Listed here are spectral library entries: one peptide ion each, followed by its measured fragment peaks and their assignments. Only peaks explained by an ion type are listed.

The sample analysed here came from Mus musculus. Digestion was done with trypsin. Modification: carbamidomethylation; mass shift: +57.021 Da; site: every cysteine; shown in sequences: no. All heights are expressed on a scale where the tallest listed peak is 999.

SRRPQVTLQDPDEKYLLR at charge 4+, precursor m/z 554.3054
[102.055,37] imm. E, [136.075,40] imm. Y, [175.119,138] y1, [185.091,28] int DP-CO, [213.087,82] int DP
[288.201,41] y2, [342.129,31] int PDE, [401.287,85] y3, [402.240,66] y6-H2O^2, [411.246,30] y6^2
[468.760,29] y7^2, [469.777,41] b8^2, [508.280,32] y8-H2O^2, [517.287,358] y8^2, [533.811,47] b9^2
[564.349,268] y4, [582.811,29] b10-NH3^2, [591.323,999] b10^2, [692.450,75] y5, [697.363,156] b12^2
[821.484,92] y6, [936.517,86] y7
Certainty: 0.99

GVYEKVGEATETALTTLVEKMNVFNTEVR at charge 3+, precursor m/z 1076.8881
[120.081,212] imm. F, [129.102,733] a2, [136.076,635] imm. Y, [175.119,231] y1, [240.134,392] int EK-H2O
[258.144,181] int EK, [274.188,251] y2, [293.113,404] int YE, [320.160,410] b3, [421.208,312] a4
[449.202,420] b4, [577.299,154] b5, [618.325,153] y5, [619.323,209] y10^2, [658.356,195] b6-H2O
[659.320,142] b13-H2O^2, [676.366,751] b6, [733.388,248] b7, [765.388,311] y6, [862.435,177] b8
[864.464,167] y7, [978.500,398] y8, [1070.874,136] p-H2O^3, [1109.540,619] y9, [1148.596,192] y20^2
[1184.116,290] y21^2, [1237.631,369] y10, [1248.632,169] y22^2, [1277.144,999] y23^2, [1326.678,518] y24^2
[1366.680,539] y11, [1390.738,155] y25^2, [1465.748,369] y12, [1578.834,142] y13, [1679.872,135] y14
[1780.934,135] y15
Certainty: 0.99

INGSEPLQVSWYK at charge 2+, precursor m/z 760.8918
[129.102,412] y1-H2O, [130.087,105] y1-NH3, [136.076,384] imm. Y, [147.113,249] y1, [172.072,130] int NG
[200.139,182] a2, [211.108,131] b2-NH3, [228.134,380] b2, [285.156,120] b3, [310.177,157] y2
[339.203,255] int PLQ, [438.270,94] int PLQV, [496.254,140] y3, [510.779,170] y8^2, [583.286,429] y4
[682.356,197] y5, [810.413,161] y6, [1020.552,999] y8, [1149.597,140] y9, [1293.646,250] y11
Certainty: 0.99